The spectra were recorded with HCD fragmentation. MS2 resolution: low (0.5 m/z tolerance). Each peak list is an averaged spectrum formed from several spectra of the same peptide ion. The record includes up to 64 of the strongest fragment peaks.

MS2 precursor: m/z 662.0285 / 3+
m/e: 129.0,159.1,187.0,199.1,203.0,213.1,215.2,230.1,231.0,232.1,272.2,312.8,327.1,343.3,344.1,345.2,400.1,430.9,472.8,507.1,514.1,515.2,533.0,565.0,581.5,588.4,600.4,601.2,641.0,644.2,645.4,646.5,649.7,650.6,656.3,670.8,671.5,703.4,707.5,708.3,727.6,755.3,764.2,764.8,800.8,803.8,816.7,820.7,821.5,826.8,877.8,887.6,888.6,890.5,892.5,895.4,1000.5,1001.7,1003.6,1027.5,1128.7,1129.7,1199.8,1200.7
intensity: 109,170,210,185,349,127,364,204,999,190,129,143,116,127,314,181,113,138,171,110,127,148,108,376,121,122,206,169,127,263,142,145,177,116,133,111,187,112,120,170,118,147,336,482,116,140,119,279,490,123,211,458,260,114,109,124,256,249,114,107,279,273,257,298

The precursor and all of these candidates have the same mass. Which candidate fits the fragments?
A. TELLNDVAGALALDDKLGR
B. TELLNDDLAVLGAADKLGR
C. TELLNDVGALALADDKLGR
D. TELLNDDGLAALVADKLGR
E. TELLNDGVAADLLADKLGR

Answer: A, TELLNDVAGALALDDKLGR. A count of matched b and y ions gives 18 for A, 11 for B, 15 for C, 12 for D and 12 for E.

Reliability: very strong, 99%
Assigned peaks:
b2	231.0
y15^2	764.8
y8	887.6
y11^2	565.0
a2	203.0
b3	344.1
y11	1128.7
y8 M+1	888.6
y12	1199.8
y9	1000.5
y17^2	877.8
y12^2	600.4
precursor-H2O^3	656.3
b2-H2O	213.1
b9-H2O	895.4
y5	588.4
y14^2	707.5
y3-H2O or b3-NH3	327.1
y6	703.4